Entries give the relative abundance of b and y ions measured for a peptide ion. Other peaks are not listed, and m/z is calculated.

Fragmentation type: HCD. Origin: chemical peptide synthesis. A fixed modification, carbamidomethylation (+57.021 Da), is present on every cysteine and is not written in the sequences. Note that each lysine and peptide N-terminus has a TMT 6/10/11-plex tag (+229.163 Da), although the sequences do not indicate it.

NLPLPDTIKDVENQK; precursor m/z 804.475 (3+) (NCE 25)
344.213	150	b1
376.276	80	y1
457.297	500	b2
504.334	40	y2
618.377	120	y3
659.890	80	y7++
667.434	110	b4
725.955	140	b9++
747.420	90	y4
766.956	739	y9++
783.469	360	b10++
833.003	110	b11++
846.488	190	y5
872.996	210	y11++
879.514	340	b6
897.524	180	b12++
954.546	50	b13++
961.515	80	y6
978.064	999	y13++
1018.575	80	b14++
1034.606	120	y14++
1093.646	20	b8

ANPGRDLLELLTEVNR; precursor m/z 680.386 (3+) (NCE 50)
145.085	10	y2++
175.119	649	y1
289.162	110	y2
301.207	400	b1
363.216	70	b5++
388.230	230	y3
415.250	999	b2
420.730	360	b6++
477.272	110	b7++
512.303	60	b3
517.273	80	y4
533.814	170	b8++
569.324	190	b4
598.335	679	b9++
618.321	150	y5
654.877	110	b10++
711.419	30	b11++
725.426	20	b5
731.405	140	y6
840.453	50	b6
844.489	130	y7
973.531	100	y8
1066.621	20	b8
1086.615	70	y9
1195.663	90	b9
1199.699	50	y10
1314.726	30	y11

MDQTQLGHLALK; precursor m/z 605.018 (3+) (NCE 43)
361.211	150	b1
376.276	789	y1
405.774	60	y5++
476.238	519	b2
489.360	500	y2
560.397	999	y3
570.787	130	b8++
604.296	410	b3
673.481	490	y4
705.344	290	b4
810.540	70	y5
833.402	500	b5
867.561	70	y6
946.487	200	b6
980.645	20	y7
1003.508	410	b7

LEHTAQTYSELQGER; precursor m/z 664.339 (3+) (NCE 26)
175.119	60	y1
304.162	10	y2
305.182	140	b3++
355.705	460	b4++
361.183	200	y3
391.224	420	b5++
455.253	999	b6++
472.297	60	b2
489.242	190	y4
491.235	40	y8++
505.777	619	b7++
541.759	40	y9++
587.309	210	b8++
602.326	240	y5
605.789	100	y10++
609.356	250	b3
630.825	180	b9++
641.307	10	y11++
691.831	50	y12++
695.346	310	b10++
710.403	100	b4
731.368	230	y6
751.888	150	b11++
781.441	260	b5
815.917	140	b12++
818.400	739	y7
908.949	70	b14++
909.499	80	b6
981.464	629	y8
1010.547	10	b7
1082.511	619	y9
1210.570	370	y10
1281.607	130	y11

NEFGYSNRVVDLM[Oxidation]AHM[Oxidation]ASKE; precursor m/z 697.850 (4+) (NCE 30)
405.715	111	y5++
473.256	111	b2
474.245	333	y6++
505.318	166	y2
509.763	55	y7++
592.350	500	y3
599.296	111	b8++
639.823	222	y9++
660.326	500	b15+++
663.387	999	y4
677.346	500	b4
709.338	222	b16+++
733.017	55	b17+++
755.878	833	b11++
810.423	278	y5
812.420	222	b12++
840.409	55	b5
885.938	278	b13++
921.456	278	b14++

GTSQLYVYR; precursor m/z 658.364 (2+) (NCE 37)
175.119	519	y1
287.192	80	b1
338.182	90	y2
388.239	70	b2
437.251	70	y3
475.271	110	b3
600.314	120	y4
603.330	849	b4
713.398	100	y5
716.414	999	b5
841.457	70	y6
879.477	759	b6
928.489	140	y7
978.546	260	b7
1029.536	110	y8

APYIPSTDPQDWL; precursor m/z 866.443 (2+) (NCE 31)
301.207	220	b1
318.181	80	y2
398.260	10	b2
561.323	260	b3
658.320	170	y5
674.407	999	b4
771.460	10	b5
773.346	10	y6
858.492	80	b6
959.540	70	b7
1058.479	90	y9
1074.567	430	b8
1171.563	10	y10
1299.678	30	b10
1414.705	130	b11

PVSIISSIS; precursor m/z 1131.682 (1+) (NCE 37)
327.223	20	b1
426.291	370	b2
513.323	999	b3
626.407	619	b4
739.492	400	b5
826.524	250	b6
913.556	130	b7
1026.640	30	b8

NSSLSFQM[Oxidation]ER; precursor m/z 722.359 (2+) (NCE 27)
175.119	999	y1
304.162	130	y2
344.213	480	b1
431.245	280	b2
451.197	40	y3
518.277	160	b3
579.255	40	y4
631.361	350	b4
718.393	270	b5
726.324	30	y5
813.356	100	y6
865.462	150	b6
926.440	30	y7
993.520	170	b7
1013.472	60	y8
1100.504	80	y9
1269.598	100	b9

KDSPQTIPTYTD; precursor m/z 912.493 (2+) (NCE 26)
235.092	30	y2
398.156	60	y3
558.327	300	b6++
587.428	20	b1
596.256	989	y5
614.869	999	b7++
663.395	50	b8++
702.455	170	b2
709.340	40	y6
713.919	220	b9++
789.487	50	b3
795.451	190	b10++
845.974	170	b11++
1014.598	50	b5
1035.499	20	y9
1115.646	140	b6
1122.531	30	y10
1228.730	839	b7
1426.831	20	b9

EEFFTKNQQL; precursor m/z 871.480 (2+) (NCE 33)
260.160	40	y2
359.213	440	b1
388.219	20	y3
488.255	500	b2
502.262	20	y4
620.853	270	b6++
635.324	260	b3
677.874	370	b7++
741.903	739	b8++
782.392	220	b4
805.933	999	b9++
859.520	190	y5
883.440	130	b5
960.568	200	y6
1107.636	150	y7
1240.698	40	b6
1254.704	150	y8
1354.741	40	b7
1383.747	110	y9
1482.799	10	b8

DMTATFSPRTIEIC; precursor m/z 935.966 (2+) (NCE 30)
179.048	200	y1
292.133	70	y2
345.197	519	b1
476.238	210	b2
577.285	180	b3
618.816	140	b9++
648.322	190	b4
669.340	50	b10++
725.882	90	b11++
749.370	160	b5
790.403	999	b12++
791.408	20	y6
846.945	629	b13++
888.461	150	y7
896.439	140	b6
975.493	130	y8
983.471	250	b7
1122.561	100	y9
1223.609	120	y10
1294.646	110	y11
1395.694	120	y12
1526.734	110	y13
1579.799	20	b12

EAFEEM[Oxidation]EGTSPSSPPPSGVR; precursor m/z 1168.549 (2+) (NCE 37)
175.119	246	y1
359.213	672	b1
418.241	49	y4
430.250	573	b2
515.294	131	y5
577.318	410	b3
612.346	246	y6
706.361	557	b4
709.399	999	y7
796.431	164	y8
835.404	475	b5
883.463	49	y9
980.516	442	y10
982.439	33	b6
1067.548	229	y11
1111.482	49	b7
1225.617	262	y13
1269.551	33	b9
1354.660	82	y14
1356.583	33	b10

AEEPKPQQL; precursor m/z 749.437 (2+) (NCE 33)
260.160	100	y2
301.207	410	b1
388.219	20	y3
430.250	539	b2
470.295	30	y6++
485.272	410	y4
507.305	999	b5++
555.832	70	b6++
559.292	839	b3
619.861	679	b7++
656.345	40	b4
683.890	849	b8++
842.530	30	y5
939.582	370	y6
1013.603	160	b5
1068.625	90	y7
1197.668	60	y8